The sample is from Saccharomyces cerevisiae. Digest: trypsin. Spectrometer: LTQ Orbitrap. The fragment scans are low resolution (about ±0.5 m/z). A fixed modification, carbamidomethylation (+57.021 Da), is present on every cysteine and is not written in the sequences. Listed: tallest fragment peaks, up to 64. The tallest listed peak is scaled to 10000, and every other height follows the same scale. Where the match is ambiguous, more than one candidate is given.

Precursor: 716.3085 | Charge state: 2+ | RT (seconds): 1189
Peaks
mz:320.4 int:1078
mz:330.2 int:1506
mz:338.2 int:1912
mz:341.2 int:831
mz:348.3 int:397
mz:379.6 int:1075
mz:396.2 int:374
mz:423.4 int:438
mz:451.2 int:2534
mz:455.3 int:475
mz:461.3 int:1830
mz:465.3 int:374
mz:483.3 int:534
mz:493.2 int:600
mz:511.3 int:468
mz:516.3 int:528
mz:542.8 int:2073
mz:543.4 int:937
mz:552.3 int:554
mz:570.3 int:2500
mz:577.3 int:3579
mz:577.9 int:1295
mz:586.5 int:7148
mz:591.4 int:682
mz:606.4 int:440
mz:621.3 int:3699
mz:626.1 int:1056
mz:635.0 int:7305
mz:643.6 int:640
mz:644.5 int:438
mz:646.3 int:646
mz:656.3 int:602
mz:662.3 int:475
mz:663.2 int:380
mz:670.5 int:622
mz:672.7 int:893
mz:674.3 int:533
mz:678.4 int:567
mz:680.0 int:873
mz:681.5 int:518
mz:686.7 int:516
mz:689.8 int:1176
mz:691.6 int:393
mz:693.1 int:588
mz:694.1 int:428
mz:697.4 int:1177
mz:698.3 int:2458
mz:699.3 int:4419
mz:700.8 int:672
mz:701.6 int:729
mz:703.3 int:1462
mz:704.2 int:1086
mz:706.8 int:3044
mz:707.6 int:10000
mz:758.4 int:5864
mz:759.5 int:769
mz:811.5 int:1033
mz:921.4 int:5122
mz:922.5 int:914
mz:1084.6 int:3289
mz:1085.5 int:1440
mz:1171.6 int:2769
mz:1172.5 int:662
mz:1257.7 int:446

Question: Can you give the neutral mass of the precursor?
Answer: 1430.602 Da; that is (m/z − 1.00728) times 2.

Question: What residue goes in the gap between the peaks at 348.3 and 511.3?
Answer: The difference is 163.0, which corresponds to tyrosine (Y), residue mass 163.1.

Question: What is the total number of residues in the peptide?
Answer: It contains 11 residues.

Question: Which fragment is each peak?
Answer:
y_4 461.3
y_5 621.3
y_6 758.4
y_6^2 379.6
y_7 921.4
y_8 1084.6
y_8^2 542.8
y_9 1171.6
y_9^2 586.5
y_10^2 635.0
b_3 348.3
b_4 511.3
b_5 674.3
b_6 811.5
b_10 1257.7
y_9-18^2 577.3
b_3-18 330.2
b_4-18 493.2
b_5-18 656.3
a_3 320.4
a_4 483.3
precursor-18^2 707.6
y_6 M+1 759.5
y_7 M+1 922.5
y_9 M+1 1172.5

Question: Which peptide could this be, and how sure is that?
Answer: YPSYYHCNTAR (confidence 99%)

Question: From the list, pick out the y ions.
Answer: y4, y5, y6, y7, y8, y9 and y10.

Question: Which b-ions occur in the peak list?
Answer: b3, b4, b5, b6 and b10.

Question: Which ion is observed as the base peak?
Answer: At m/z 707.6: precursor-18^2, corresponding to the whole peptide after loss of water.

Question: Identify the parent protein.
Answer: Heat shock protein 42 (HSP42, Q12329), residues 121 to 131.